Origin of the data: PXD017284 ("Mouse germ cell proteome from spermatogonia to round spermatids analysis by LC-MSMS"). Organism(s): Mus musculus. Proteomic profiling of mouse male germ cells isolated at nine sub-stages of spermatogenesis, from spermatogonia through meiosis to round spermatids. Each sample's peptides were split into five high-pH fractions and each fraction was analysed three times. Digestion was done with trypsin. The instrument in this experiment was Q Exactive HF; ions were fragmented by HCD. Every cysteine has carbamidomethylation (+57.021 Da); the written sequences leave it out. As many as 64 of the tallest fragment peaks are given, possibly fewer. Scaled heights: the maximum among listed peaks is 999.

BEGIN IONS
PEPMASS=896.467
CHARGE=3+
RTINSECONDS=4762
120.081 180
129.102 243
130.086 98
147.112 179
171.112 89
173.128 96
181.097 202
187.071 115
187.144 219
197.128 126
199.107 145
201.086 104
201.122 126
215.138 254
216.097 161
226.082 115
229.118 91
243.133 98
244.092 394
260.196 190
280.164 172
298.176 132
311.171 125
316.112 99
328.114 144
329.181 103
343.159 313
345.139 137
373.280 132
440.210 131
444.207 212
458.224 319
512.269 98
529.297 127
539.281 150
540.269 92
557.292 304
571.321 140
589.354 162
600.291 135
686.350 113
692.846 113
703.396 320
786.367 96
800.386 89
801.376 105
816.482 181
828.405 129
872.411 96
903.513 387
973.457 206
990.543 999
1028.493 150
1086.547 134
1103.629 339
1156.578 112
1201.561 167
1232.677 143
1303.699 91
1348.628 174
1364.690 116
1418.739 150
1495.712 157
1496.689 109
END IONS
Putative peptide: LTNEVIDKENLDAEISSLNSEILK (confident)
Modifications: none
Molecular formula: C115H195N29O44
Calculated mass: 2686.3913 Da
Intensity explained: 71%
Protein: HAUS augmin-like complex subunit 3 (Haus3, Q8QZX2)
Residues whose order the peaks leave open: L1-T2, I6-N10, S20-E21
Ion assignments:
990.543  y9
244.092  internal NE
903.513  y8
1103.629  y10
703.396  y6
458.224  b4
343.159  internal NEV
557.292  b5
215.138  b2
129.102  y1-H2O
187.144  y3++
444.207  internal TNEV
260.196  y2
816.482  y7
147.112  y1
589.354  y5
216.097  internal TN
539.281  b5-H2O
1418.739  y13
1232.677  y11
345.139  internal TNE
373.280  y3
440.210  b4-H2O
529.297  a5
197.128  b2-H2O
201.122  internal IS
311.171  b3-H2O
187.071  internal DA
226.082  internal NE-H2O
692.846  b12++
1156.578  b10
201.086  internal AE
329.181  b3
316.112  internal DAE
130.086  y1-NH3
243.133  internal EI
173.128  internal IS-CO
540.269  b5-NH3
229.118  internal EV
1303.699  y12